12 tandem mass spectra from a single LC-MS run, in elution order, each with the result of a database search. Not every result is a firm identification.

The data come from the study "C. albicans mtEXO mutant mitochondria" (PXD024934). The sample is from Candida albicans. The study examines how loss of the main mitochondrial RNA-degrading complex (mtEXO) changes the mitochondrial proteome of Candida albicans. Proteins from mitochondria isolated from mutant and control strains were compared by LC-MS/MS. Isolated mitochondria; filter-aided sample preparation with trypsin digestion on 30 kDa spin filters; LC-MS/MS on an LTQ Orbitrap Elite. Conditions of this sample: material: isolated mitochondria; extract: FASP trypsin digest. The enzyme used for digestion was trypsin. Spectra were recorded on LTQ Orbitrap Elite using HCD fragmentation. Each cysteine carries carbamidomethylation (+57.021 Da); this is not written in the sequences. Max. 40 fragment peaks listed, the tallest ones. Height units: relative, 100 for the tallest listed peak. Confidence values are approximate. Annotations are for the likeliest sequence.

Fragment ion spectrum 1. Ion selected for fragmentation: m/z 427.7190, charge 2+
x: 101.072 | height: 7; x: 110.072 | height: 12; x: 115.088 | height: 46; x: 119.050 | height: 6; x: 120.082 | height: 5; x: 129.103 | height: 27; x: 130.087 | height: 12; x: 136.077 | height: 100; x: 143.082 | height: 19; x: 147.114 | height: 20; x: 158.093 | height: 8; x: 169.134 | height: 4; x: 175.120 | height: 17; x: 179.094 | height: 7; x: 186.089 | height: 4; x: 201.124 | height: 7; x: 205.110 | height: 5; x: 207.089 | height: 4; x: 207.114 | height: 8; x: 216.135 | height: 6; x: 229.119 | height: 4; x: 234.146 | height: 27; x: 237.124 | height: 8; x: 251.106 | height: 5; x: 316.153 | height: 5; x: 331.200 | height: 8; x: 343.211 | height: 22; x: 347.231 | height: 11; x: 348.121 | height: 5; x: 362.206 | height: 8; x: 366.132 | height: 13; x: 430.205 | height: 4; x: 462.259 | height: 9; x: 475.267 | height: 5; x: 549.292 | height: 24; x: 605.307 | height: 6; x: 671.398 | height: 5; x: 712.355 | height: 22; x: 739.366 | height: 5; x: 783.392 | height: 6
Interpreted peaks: {"147.114": "y1", "234.146": "y2", "347.231": "y3", "462.259": "y4", "549.292": "y5", "712.355": "y6", "783.392": "y7", "143.082": "b2", "129.103": "y1-18", "130.087": "y1-17", "216.135": "y2-18", "115.088": "a2", "201.124": "LS internal", "229.119": "DL internal", "251.106": "YS internal", "316.153": "SDL internal", "348.121": "YSD-18 internal", "366.132": "YSD internal", "136.077": "imm Y"}
Sequence: AAYSDLSK
Match confidence: 99%

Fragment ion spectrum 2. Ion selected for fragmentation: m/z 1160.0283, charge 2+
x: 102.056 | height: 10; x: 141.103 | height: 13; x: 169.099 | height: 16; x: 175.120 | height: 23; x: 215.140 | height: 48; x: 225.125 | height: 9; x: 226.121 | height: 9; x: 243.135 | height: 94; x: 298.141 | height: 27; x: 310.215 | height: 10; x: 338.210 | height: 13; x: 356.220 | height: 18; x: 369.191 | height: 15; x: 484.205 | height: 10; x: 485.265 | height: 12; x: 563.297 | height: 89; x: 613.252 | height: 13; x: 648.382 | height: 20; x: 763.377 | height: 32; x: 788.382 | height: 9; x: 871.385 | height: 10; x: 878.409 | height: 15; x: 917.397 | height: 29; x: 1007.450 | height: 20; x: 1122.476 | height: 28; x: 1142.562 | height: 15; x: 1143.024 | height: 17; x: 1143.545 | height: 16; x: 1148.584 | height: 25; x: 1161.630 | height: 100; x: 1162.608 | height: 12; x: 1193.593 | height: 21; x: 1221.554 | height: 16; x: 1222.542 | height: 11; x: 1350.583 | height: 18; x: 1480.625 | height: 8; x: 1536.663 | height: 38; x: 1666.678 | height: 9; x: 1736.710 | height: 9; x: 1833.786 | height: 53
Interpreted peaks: {"175.120": "y1", "563.297": "y4", "763.377": "y6", "878.409": "y7", "1007.450": "y8", "1122.476": "y9", "1221.554": "y10", "1350.583": "y11", "1536.663": "y13", "1833.786": "y16", "917.397": "y16(2+)", "243.135": "b2", "356.220": "b3", "485.265": "b4", "225.125": "b2-18", "338.210": "b3-18", "102.056": "a1", "215.140": "a2", "141.103": "PA-28 internal", "169.099": "PA internal", "226.121": "PQ internal", "298.141": "EPA internal", "484.205": "PAEGE internal", "613.252": "PAEGEE internal"}
Sequence: ELIEPAEGEEVDEDAEPQYR with an M+1 precursor
Match confidence: 99%

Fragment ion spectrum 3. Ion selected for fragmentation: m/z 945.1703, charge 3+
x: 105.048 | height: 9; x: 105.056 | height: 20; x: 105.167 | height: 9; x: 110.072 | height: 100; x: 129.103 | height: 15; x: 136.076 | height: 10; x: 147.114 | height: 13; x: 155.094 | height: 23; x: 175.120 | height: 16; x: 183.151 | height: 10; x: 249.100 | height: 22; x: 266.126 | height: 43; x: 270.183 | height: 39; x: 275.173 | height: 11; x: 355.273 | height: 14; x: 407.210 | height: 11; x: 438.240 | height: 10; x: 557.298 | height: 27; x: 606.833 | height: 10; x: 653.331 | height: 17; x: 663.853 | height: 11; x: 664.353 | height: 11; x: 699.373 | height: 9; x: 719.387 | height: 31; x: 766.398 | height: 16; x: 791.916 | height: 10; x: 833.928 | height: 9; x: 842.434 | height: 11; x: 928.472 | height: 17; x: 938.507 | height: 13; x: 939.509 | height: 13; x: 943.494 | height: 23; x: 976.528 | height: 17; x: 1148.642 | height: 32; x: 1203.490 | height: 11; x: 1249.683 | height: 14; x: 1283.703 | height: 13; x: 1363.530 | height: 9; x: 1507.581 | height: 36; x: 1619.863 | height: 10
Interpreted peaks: {"147.114": "y1", "275.173": "y3", "438.240": "y4", "653.331": "y6", "938.507": "y9", "1148.642": "y11", "1249.683": "y12", "1619.863": "y16", "1283.703": "y25(2+)", "266.126": "b2", "766.398": "b7", "976.528": "b9", "557.298": "b10(2+)", "606.833": "b11(2+)", "663.853": "b12(2+)", "699.373": "b13(2+)", "791.916": "b15(2+)", "842.434": "b16(2+)", "129.103": "y1-18", "249.100": "b2-17", "833.928": "b16-17(2+)", "110.072": "imm H", "136.076": "imm Y", "664.353": "b12(2+) M+1", "939.509": "y9 M+1"}
Sequence: HQATINTPIHVNAGQTPITALSQYGAK with an M+2 precursor
Match confidence: 99%

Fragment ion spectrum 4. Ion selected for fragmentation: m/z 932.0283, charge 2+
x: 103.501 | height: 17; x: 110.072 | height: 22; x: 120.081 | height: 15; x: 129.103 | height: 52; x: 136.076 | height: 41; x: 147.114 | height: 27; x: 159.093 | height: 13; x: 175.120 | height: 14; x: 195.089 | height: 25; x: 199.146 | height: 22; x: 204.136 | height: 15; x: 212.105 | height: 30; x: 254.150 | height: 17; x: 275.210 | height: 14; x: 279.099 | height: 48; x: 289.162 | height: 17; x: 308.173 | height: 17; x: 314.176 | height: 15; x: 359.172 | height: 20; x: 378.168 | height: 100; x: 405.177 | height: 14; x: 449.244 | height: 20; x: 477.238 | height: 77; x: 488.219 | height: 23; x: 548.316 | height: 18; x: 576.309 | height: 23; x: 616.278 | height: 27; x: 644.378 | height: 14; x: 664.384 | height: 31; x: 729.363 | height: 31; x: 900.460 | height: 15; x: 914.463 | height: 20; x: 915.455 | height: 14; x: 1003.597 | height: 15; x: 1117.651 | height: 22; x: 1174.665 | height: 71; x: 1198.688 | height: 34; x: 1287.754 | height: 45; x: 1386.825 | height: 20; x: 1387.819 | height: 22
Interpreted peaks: none made
Sequence: none found

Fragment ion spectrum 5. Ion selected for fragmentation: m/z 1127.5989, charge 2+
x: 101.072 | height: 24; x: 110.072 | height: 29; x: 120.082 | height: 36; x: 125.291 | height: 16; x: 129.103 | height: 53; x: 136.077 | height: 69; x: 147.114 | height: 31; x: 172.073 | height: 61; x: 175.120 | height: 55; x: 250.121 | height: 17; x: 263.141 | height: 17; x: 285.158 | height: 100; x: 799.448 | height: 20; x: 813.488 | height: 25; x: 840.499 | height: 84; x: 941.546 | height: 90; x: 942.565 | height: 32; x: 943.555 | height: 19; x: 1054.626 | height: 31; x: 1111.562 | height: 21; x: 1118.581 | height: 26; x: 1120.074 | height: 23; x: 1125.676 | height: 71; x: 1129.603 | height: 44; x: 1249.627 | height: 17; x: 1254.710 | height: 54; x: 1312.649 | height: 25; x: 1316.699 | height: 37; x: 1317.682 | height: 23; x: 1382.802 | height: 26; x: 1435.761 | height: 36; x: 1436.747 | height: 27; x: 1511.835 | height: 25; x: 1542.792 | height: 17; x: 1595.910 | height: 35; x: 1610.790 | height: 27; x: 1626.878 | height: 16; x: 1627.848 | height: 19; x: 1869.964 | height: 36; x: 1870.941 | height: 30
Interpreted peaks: {"175.120": "y1", "840.499": "y7", "941.546": "y8", "1054.626": "y9", "1125.676": "y10", "1254.710": "y11", "1382.802": "y12", "1511.835": "y13", "1626.878": "y14", "1869.964": "y16", "172.073": "b2", "285.158": "b3", "1312.649": "b12", "1118.581": "precursor-17(2+)"}
Sequence: GNLVNEDEKEAITPENVLLR with an M+1 precursor
Match confidence: 99%

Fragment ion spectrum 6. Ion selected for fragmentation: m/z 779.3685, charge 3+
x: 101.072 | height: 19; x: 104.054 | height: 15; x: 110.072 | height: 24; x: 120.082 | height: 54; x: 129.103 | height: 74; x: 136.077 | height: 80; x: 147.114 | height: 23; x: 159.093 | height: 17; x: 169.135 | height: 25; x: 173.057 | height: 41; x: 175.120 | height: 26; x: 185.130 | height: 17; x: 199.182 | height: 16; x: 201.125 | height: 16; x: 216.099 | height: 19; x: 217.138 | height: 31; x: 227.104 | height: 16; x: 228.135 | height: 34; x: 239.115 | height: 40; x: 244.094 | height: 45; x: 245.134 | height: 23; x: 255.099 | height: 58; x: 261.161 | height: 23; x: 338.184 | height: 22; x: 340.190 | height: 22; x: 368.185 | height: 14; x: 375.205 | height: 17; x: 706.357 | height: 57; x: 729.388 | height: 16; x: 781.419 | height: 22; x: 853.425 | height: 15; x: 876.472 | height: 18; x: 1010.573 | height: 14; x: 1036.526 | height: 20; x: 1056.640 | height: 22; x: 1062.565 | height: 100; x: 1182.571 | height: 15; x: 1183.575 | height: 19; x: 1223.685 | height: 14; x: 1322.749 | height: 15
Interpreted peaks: {"175.120": "y1", "375.205": "y3", "729.388": "y6", "876.472": "y7", "173.057": "b2", "244.094": "b3", "216.099": "a3", "101.072": "imm Q", "104.054": "imm M", "120.082": "imm F"}
Sequence: DGALDEDLLMQQ[Deamidated]EFPKEEAR with an M+1 precursor
Match confidence: 35%
Close rivals: DGALDEDLLMQ[Deamidated]QEFPKEEAR with an M+1 precursor - 30%; DGALDEDLLMQQEFPKEEAR with an M+2 precursor - 5%; another sequence or form - 30%

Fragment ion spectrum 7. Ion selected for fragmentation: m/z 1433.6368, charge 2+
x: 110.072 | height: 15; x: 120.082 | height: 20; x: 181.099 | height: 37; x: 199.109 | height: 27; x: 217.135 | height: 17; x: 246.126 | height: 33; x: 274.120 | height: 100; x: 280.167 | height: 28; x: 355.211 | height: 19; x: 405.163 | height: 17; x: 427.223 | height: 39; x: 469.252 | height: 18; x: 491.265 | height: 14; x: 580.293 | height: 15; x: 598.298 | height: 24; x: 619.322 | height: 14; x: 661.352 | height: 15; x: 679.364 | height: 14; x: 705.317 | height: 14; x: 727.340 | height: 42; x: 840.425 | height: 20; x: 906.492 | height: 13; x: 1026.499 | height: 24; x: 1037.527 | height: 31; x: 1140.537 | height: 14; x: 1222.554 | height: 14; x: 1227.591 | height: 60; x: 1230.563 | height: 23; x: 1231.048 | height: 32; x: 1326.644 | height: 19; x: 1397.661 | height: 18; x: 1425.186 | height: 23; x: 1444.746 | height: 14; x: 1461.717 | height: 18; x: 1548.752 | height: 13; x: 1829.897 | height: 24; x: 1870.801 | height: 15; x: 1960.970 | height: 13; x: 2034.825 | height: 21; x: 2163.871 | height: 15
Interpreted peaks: {"355.211": "y3", "469.252": "y4", "598.298": "y5", "727.340": "y6", "840.425": "y7", "1026.499": "y8", "1140.537": "y9", "1227.591": "y10", "1326.644": "y11", "1397.661": "y12", "1870.801": "y16", "1230.563": "y21(2+)", "274.120": "b2", "405.163": "b3", "580.293": "y5-18", "246.126": "a2", "181.099": "PT-18 internal", "199.109": "PT internal", "427.223": "PTVE internal", "705.317": "PTVEYD internal", "110.072": "imm H"}
Sequence: SWMPTVEYDDDQAVSNWIEENHAK with an M+2 precursor
Match confidence: 98%

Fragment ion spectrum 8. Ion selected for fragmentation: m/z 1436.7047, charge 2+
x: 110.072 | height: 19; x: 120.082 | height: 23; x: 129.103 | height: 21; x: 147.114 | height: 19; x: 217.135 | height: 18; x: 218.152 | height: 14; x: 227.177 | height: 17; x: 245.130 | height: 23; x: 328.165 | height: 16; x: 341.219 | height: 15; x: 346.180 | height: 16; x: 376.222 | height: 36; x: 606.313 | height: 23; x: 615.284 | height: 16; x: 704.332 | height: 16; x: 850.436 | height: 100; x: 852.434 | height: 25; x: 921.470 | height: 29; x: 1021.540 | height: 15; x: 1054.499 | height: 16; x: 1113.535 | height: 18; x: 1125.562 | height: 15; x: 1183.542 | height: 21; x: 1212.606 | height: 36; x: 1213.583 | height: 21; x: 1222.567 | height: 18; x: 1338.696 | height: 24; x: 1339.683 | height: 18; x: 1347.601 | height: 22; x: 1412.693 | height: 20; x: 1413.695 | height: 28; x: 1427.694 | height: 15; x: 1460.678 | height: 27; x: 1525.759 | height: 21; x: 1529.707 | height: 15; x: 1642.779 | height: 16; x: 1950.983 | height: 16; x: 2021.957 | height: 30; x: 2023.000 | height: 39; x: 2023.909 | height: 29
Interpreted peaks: {"147.114": "y1", "218.152": "y2", "376.222": "y4", "606.313": "y6", "850.436": "y8", "921.470": "y9", "1125.562": "y11", "1212.606": "y12", "1412.693": "y14", "1222.567": "y22(2+)", "227.177": "b2", "341.219": "b3", "1054.499": "b9", "1183.542": "b10", "2021.957": "b18", "129.103": "y1-18", "1213.583": "y22-18(2+)", "1529.707": "b13-17", "1642.779": "b14-17", "1427.694": "precursor-17(2+)", "217.135": "PF-28 internal", "245.130": "PF internal", "328.165": "PFT-18 internal", "346.180": "PFT internal", "110.072": "imm H", "120.082": "imm F", "1413.695": "y14 M+1"}
Sequence: LINSPDYNHEYLSISGFAPFTESAAK with an M+1 precursor
Match confidence: 99%

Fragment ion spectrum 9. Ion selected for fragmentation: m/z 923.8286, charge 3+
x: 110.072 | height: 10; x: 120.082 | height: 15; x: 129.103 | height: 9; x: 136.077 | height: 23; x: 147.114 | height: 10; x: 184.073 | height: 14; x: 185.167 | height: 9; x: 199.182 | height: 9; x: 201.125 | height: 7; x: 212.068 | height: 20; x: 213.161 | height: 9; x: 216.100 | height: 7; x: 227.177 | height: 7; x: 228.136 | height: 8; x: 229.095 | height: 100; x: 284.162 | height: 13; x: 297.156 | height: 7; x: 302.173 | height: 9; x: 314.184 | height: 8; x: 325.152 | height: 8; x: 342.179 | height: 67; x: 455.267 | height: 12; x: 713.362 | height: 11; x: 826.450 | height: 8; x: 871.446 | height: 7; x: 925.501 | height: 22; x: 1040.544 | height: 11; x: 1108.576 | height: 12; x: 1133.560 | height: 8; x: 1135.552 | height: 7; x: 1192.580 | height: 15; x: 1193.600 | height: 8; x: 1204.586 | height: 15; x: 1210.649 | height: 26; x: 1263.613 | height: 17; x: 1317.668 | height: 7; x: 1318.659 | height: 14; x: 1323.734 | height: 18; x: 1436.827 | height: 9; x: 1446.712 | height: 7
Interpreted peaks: {"147.114": "y1", "713.362": "y6", "1040.544": "y9", "1210.649": "y11", "1323.734": "y12", "1436.827": "y13", "229.095": "b2", "342.179": "b3", "455.267": "b4", "826.450": "b8", "129.103": "y1-18", "212.068": "b2-17", "325.152": "b3-17", "314.184": "a3", "185.167": "LV-28 internal", "199.182": "IL-28 internal", "201.125": "SI internal", "213.161": "LV internal", "216.100": "TN internal", "227.177": "IL internal", "228.136": "NI internal", "110.072": "imm H", "136.077": "imm Y"}
Sequence: NNILVGTNTYNQLLGIDVLNHDSIK with an M+1 precursor
Match confidence: 45%
Close rivals: NNILVGTN[Deamidated]TYNQLLGIDVLNHDSIK - 25%; NNILVGTNTYN[Deamidated]QLLGIDVLNHDSIK - 20%; NNILVGTNTYNQ[Deamidated]LLGIDVLNHDSIK - 5%

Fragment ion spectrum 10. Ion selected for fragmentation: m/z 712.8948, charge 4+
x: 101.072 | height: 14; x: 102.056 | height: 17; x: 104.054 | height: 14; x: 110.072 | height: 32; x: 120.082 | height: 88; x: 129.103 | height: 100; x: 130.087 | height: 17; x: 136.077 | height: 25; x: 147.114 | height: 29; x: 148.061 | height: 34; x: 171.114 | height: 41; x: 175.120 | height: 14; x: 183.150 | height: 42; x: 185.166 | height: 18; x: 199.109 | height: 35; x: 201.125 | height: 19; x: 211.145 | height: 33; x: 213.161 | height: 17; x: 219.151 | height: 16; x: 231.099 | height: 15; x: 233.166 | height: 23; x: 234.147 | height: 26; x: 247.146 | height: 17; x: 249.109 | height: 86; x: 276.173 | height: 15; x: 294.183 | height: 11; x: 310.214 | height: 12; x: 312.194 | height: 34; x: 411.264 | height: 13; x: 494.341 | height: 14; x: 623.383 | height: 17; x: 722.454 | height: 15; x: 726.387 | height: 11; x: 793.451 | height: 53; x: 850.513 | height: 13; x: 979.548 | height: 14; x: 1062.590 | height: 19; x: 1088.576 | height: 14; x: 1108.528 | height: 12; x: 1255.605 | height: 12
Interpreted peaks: {"147.114": "y1", "234.147": "y2", "793.451": "y7", "1088.576": "y20(2+)", "199.109": "b2", "312.194": "b3", "411.264": "b4", "129.103": "y1-18", "130.087": "y1-17", "294.183": "b3-18", "171.114": "a2", "310.214": "PIV internal", "102.056": "imm E", "110.072": "imm H", "120.082": "imm F"}
Sequence: TPIVFIGTGEHVGDLEIFKPTTFISK with an M+2 precursor
Match confidence: 90%

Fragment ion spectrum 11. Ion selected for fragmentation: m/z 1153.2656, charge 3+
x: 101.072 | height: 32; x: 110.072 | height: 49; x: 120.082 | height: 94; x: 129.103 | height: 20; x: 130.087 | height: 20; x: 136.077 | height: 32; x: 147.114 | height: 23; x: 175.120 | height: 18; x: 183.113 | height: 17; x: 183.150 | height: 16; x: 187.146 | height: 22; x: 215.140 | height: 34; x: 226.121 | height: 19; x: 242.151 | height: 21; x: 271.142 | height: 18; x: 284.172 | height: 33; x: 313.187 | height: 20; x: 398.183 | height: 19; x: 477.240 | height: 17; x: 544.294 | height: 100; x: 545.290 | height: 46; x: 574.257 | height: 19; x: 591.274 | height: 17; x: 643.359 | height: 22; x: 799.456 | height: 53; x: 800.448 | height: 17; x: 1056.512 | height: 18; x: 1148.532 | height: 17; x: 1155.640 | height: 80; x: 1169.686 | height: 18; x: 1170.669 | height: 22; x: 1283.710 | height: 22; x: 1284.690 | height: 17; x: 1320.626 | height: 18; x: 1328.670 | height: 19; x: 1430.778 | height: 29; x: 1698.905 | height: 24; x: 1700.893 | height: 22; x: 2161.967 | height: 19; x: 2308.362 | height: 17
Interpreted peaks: {"147.114": "y1", "284.172": "y2", "544.294": "y4", "643.359": "y5", "799.456": "y7", "1169.686": "y11", "1283.710": "y12", "1430.778": "y13", "1700.893": "y16", "1284.690": "y24(2+)", "215.140": "b2", "477.240": "b4", "591.274": "b5", "129.103": "y1-18", "130.087": "y1-17", "574.257": "b5-17", "1056.512": "b10-17", "187.146": "a2", "242.151": "LQ internal", "271.142": "GNV internal", "313.187": "ALQ internal", "398.183": "PYH internal", "101.072": "imm Q", "110.072": "imm H", "120.082": "imm F", "136.077": "imm Y"}
Sequence: LTFDNPNSALQALQENGNVFNGSIIGVVPYHK with an M+1 precursor
Match confidence: 85%
Close rivals: another sequence or form - 15%

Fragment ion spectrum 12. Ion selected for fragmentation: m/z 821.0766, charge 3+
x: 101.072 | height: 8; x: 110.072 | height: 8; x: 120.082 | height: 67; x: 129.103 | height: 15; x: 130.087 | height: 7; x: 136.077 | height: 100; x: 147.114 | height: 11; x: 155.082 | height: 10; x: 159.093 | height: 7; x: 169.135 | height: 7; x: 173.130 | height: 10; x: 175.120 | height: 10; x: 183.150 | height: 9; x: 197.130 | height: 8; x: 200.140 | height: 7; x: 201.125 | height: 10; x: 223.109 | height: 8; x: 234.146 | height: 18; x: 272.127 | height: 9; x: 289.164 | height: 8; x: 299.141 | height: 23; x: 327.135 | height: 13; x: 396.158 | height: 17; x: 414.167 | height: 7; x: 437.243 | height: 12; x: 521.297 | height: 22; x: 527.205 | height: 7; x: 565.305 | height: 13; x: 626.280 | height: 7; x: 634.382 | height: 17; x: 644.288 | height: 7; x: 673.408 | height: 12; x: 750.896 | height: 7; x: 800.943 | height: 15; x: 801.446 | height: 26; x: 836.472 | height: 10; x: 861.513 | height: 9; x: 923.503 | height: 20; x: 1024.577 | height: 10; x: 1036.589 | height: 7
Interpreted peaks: {"147.114": "y1", "234.146": "y2", "521.297": "y5", "634.382": "y6", "861.513": "y8", "1024.577": "y9", "327.135": "b2", "414.167": "b3", "129.103": "y1-18", "130.087": "y1-17", "396.158": "b3-18", "299.141": "a2", "155.082": "PG internal", "173.130": "SI-28 internal", "201.125": "SI internal", "272.127": "VGD internal", "120.082": "imm F", "136.077": "imm Y"}
Sequence: YYSIVGDYPGSSFYNLISTVSK with an M+1 precursor
Match confidence: 90%